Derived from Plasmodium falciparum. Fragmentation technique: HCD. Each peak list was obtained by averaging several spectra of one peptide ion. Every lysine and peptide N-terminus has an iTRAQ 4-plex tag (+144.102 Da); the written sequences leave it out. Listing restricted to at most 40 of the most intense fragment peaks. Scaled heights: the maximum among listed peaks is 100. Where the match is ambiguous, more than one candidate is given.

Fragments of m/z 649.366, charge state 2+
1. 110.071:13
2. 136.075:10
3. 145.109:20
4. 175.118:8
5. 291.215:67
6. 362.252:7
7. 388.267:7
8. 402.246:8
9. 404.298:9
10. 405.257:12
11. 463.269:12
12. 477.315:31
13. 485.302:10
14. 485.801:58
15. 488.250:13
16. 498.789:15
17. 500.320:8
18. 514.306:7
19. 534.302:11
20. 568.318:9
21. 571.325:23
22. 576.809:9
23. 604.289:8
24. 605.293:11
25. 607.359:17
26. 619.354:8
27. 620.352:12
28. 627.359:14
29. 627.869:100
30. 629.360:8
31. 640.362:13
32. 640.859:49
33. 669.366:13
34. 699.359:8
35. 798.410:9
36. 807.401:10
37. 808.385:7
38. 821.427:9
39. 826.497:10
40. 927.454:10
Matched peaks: immonium Y (136.08) | tag ion (145.11) | y1 (291.22) | y2 (405.26) | b3 (500.32) | y3 (568.32) | b4 (629.36) | precursor-H2O++ (640.36) | precursor-NH3++ (640.86) | y4 (669.37) | y5 (798.41) | y6 (927.45)
Top hit: IIEETYNK
Reliability: very high
Next best: none found
Mods: only the fixed ones | Elemental formula: C53[13C]6H96N12[15N]2O18 | Matched intensity: 33% | Bonds covered: 6 of 7 | Residues whose order the peaks leave open: I1-I2